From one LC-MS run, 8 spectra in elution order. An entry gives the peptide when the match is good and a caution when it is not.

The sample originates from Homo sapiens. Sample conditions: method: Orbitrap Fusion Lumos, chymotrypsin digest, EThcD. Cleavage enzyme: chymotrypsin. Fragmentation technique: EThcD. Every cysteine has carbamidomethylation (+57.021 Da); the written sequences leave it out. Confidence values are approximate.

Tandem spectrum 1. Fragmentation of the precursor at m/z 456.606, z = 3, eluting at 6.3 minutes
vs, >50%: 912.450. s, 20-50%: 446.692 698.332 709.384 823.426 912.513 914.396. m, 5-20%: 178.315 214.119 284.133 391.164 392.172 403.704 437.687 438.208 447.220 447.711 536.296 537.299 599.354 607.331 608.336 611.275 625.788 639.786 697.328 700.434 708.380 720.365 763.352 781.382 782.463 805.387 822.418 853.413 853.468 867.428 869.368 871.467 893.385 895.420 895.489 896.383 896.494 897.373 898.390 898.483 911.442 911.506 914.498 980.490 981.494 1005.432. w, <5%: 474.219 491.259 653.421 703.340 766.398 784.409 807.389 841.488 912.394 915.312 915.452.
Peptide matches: no confident match

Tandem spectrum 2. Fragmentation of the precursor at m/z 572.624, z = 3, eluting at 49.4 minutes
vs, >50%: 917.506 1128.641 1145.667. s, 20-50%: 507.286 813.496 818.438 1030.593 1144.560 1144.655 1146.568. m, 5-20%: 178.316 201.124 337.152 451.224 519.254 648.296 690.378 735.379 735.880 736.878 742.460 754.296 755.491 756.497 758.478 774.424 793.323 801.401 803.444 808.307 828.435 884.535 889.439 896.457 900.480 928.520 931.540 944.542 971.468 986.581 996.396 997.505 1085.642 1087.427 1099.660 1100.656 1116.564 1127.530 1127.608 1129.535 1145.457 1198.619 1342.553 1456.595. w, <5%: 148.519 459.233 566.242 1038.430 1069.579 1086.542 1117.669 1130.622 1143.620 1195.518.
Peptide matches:
  TEDREQIRQGLEEL (60%)
Peak identities:
828.44,z7
1069.58,z9
1198.62,z10
735.38,z12²⁺
519.25,c4
648.30,c5
889.44,c7
736.88,c12²⁺
801.40,c13²⁺
735.88,z12²⁺+i

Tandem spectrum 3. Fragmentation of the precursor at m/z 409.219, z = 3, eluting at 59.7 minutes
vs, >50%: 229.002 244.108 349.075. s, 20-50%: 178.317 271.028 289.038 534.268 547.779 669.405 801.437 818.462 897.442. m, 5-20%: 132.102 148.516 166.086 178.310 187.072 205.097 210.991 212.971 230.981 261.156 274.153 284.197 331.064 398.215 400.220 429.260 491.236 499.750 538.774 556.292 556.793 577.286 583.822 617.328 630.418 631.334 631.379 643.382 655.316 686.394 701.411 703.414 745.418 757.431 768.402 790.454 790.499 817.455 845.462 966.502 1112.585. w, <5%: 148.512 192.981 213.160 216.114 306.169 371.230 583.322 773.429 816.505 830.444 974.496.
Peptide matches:
  DKHEGALETLL (98%)
Explained intensity: 20%
Bonds covered: 8 of 10
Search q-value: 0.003
Peak identities:
132.10,y1
845.46,y8
643.38,z6
966.50,z9
491.24,b9²⁺
547.78,b10²⁺
261.16,c2
398.22,c3
655.32,c6
768.40,c7
897.44,c8
499.75,c9²⁺
556.29,c10²⁺
701.41,z7+H
538.77,b10-H2O²⁺
556.79,c10²⁺+i

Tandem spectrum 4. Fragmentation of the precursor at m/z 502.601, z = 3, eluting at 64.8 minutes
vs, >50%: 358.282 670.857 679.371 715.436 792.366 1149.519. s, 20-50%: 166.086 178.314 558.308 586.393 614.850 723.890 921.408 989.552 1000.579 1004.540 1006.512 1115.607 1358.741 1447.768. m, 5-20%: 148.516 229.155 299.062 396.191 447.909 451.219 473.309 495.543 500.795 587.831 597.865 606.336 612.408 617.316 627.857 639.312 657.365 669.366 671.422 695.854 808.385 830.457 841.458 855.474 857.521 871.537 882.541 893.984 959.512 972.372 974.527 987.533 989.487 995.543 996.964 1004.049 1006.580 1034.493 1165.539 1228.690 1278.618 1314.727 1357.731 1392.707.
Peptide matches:
  TKVLQQPSTDLEF (85%)
Explained intensity: 29%
Bonds covered: 4 of 12
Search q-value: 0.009
Peak identities:
166.09,y1
606.34,b11²⁺
670.86,b12²⁺
1000.58,c9
500.80,c9²⁺
1115.61,c10
558.31,c10²⁺
1228.69,c11
614.85,c11²⁺
1357.73,c12
679.37,c12²⁺

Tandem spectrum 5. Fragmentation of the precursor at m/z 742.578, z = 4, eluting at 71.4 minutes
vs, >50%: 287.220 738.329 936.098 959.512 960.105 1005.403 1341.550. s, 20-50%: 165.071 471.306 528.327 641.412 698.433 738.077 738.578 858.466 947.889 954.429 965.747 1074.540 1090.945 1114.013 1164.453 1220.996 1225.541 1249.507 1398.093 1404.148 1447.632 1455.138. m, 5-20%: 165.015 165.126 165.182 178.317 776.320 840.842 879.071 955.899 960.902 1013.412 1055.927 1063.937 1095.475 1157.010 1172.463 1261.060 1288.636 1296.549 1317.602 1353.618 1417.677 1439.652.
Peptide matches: none found

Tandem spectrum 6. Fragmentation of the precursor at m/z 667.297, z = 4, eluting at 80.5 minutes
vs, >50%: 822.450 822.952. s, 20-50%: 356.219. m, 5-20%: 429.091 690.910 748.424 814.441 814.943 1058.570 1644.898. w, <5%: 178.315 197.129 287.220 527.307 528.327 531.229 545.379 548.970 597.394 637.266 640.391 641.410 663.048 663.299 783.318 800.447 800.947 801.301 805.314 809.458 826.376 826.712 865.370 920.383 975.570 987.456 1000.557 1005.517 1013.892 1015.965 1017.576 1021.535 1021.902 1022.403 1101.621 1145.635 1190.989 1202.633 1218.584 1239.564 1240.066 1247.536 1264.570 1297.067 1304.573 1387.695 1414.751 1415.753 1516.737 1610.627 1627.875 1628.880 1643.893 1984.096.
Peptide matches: none found

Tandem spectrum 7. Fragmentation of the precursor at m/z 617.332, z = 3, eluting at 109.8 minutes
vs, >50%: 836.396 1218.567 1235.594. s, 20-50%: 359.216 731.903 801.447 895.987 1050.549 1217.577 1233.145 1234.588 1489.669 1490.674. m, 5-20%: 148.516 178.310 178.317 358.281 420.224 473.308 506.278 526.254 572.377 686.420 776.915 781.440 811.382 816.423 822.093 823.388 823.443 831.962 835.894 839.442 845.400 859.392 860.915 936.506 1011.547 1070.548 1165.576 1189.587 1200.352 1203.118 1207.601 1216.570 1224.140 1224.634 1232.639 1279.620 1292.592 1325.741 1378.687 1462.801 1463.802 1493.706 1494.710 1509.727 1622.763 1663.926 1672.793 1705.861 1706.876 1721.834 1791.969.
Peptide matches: unknown

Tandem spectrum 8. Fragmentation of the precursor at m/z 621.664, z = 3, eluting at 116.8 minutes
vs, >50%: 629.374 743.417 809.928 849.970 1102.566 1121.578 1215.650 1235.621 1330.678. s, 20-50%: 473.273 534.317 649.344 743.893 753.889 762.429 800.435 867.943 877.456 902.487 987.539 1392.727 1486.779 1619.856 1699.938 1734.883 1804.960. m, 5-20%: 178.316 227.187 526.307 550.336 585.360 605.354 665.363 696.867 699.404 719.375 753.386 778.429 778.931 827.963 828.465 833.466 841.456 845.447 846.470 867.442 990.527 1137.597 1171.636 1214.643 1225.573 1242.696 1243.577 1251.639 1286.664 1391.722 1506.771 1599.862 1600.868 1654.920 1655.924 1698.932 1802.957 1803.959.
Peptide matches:
  LMICLMIGMAHVLVVY (55%)
  LMICLMIGMAHVVLVY (5%)
The peaks leave doubt about the order of one residue pair.
Peak identities, taking the likeliest candidate:
753.39,y13²⁺
809.93,y14²⁺
665.36,z12²⁺
867.44,z15²⁺
841.46,b15²⁺
1599.86,c14
800.44,c14²⁺
1698.93,c15
849.97,c15²⁺
1734.88,z15+H
753.89,y13²⁺+i
867.94,z15²⁺+i
1600.87,c14+i